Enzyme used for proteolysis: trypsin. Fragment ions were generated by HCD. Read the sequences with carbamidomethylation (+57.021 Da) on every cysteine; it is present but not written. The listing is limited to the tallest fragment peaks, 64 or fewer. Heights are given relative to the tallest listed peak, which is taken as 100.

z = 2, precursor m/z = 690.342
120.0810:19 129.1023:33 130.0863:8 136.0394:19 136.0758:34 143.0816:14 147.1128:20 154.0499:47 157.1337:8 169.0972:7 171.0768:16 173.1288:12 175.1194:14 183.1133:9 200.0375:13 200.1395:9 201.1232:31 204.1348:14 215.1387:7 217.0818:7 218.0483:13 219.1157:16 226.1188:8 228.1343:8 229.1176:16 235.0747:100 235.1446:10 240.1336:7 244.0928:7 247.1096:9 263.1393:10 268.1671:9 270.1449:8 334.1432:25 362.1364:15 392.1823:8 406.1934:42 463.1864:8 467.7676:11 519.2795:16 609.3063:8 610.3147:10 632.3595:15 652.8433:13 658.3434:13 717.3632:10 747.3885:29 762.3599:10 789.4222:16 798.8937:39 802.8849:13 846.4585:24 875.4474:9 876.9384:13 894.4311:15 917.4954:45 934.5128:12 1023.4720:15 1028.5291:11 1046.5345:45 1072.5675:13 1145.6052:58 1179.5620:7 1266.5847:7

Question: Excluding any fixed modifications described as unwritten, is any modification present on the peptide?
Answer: Yes (oxidation on M2).

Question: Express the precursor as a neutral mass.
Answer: By the relation M = (m/z − 1.00728) × 2, M is 1378.669 Da.

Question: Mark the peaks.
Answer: {"129.10": "y1-H2O+", "130.09": "y1-NH3+", "147.11": "y1+", "171.08": "b2-CH4SO+", "173.13": "IS-CO internal", "183.11": "IS-H2O internal", "201.12": "IS internal", "204.13": "y2+", "219.12": "M[Oxidation]V-CO internal", "229.12": "VE internal", "235.07": "b2+", "247.11": "M[Oxidation]V internal", "270.14": "b3-CH4SO+", "334.14": "b3+", "406.19": "y4+", "463.19": "b4+", "519.28": "y5+", "632.36": "y6+", "658.34": "precursor-CH4SO++", "747.39": "y7+", "846.46": "y8+", "917.50": "y9+", "1028.53": "y10-H2O+", "1046.53": "y10+", "1145.61": "y11+"}

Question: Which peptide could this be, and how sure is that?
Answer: SM[Oxidation]VEAVDLISDGK
Assignment confidence: 0.99

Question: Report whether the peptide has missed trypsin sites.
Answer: No missed sites.

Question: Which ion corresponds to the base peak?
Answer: The signal at m/z 235.0747 corresponds to b2+, namely the first 2 residues (SM), charge 1+.

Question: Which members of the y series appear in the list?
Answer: y1, y2, y4, y5, y6, y7, y8, y9, y10 and y11.